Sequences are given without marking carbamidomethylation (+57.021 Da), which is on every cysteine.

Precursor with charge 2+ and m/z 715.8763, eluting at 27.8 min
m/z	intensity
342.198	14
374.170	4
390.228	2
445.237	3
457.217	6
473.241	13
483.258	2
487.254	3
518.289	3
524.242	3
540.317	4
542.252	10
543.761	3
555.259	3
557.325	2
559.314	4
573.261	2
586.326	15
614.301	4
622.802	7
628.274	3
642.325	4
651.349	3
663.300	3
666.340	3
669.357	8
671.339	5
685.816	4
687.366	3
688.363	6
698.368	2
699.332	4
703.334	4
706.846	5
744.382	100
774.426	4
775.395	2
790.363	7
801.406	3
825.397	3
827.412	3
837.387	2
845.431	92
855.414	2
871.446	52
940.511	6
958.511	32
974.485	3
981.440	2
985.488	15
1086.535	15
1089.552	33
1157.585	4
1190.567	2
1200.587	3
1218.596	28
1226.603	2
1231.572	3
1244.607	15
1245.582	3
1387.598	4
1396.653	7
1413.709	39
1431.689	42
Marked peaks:
mz,ion
342.198,b3
374.170,int LEM
390.228,y4
473.241,b4
487.254,int LEML
518.289,y5
586.326,b5
666.340,y12(2+)
669.357,b6-H2O
687.366,b6
744.382,y7
827.412,y8-H2O
845.431,y8
940.511,y9-H2O
958.511,y9
1089.552,y10
1200.587,y11-H2O
1218.596,y11
Match: VLEMLTPEQATAK (confidence 99%)
Molecular formula: C62H107N15O21S
Theoretical neutral mass: 1429.7487 Da
Error: -7.4 ppm
Explained intensity: 53%
Bonds covered: 8 of 12
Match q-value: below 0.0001
From protein: PPM-type phosphatase domain-containing protein (PDIGIT_LOCUS11490, A0A9W4XXS0)
Observed mass: 1429.738 Da

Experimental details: The origin of the sample is Periconia digitata. Recorded for this sample: strain: Y3 (CNCM I-4278); material: mycelium. Protein digestion was performed with trypsin. Analysis was carried out on timsTOF Pro.